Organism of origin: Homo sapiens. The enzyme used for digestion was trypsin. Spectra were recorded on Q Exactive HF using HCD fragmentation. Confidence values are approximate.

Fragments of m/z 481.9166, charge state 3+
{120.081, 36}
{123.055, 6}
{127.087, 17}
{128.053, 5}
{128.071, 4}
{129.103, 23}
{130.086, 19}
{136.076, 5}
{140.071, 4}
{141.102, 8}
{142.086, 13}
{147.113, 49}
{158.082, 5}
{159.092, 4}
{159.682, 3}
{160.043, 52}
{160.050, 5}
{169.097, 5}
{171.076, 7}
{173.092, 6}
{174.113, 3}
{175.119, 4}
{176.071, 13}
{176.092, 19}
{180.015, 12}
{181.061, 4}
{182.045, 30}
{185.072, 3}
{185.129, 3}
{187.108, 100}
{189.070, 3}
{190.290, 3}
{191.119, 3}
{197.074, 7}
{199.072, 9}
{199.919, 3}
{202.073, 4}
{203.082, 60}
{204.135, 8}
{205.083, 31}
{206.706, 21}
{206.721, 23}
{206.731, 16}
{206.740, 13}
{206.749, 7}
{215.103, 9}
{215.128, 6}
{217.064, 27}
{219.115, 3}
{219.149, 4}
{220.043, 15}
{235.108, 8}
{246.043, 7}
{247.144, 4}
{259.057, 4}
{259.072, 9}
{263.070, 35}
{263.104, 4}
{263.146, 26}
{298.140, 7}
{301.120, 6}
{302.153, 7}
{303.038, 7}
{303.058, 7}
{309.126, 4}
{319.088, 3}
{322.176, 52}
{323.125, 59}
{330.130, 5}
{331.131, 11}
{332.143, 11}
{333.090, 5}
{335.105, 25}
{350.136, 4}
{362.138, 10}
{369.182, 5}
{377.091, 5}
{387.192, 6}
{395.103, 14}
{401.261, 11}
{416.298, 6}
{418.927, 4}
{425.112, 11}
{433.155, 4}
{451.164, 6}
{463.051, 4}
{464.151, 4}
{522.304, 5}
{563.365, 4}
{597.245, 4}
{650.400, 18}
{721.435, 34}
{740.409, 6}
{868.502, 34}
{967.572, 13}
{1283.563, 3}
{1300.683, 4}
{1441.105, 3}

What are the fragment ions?
147.113 y1, 416.298 y3, 563.365 y4, 650.400 y5, 721.435 y6, 868.502 y7, 967.572 y8, 215.103 b2, 330.130 b3, 129.103 y1-H2O, 130.086 y1-NH3, 187.108 a2, 362.138 int(VDM[Oxidation]), 120.081 immonium F

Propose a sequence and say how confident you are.
DVDM[Oxidation]VFASFIRK
P(correct): 99%

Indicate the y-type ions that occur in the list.
y1, y3, y4, y5, y6, y7 and y8.

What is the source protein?
Pyruvate kinase PKM (PKM, P14618), residues 236 to 247.

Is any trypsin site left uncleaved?
1, after R11.

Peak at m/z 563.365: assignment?
The ion y4 gives the peak at m/z 563.365; it corresponds to the last 4 residues (FIRK), charge 1+.